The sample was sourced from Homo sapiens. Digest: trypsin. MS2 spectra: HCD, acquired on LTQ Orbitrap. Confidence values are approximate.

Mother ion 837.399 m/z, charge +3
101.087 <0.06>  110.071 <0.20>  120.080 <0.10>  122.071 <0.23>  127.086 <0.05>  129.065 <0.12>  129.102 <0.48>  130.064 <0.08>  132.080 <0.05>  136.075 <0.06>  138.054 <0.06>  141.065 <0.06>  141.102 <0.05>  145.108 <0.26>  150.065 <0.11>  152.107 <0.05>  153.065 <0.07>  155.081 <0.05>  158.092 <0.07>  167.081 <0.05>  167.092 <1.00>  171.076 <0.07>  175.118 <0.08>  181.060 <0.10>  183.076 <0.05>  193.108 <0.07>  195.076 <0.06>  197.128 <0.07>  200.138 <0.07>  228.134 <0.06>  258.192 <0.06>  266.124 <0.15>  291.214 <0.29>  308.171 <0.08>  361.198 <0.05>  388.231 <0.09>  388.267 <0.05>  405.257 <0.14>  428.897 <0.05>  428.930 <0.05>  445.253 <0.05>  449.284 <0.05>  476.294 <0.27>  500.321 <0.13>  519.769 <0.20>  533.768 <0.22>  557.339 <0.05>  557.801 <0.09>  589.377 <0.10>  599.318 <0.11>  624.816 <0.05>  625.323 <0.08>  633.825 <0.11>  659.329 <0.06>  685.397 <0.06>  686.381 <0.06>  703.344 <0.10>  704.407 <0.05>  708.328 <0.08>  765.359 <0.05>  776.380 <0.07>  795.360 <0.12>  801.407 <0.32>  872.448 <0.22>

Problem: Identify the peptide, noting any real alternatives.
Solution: [iTRAQ4plex]-LLEGEDAH[Carbamidomethyl]LSSSQFSSGSQSSR
Chance of being right: 0.90
Competing matches: n/a

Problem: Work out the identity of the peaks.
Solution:
110.071,Imm-H
120.080,Imm-F
145.108,intact tag
158.092,y1-NH3
175.118,y1
258.192,b1
500.321,b3
533.768,b8++
557.339,b4
624.816,b10-H2O++
633.825,b10++
686.381,b5
708.328,y7
776.380,b13-NH3++
795.360,y8
801.407,b6
872.448,b7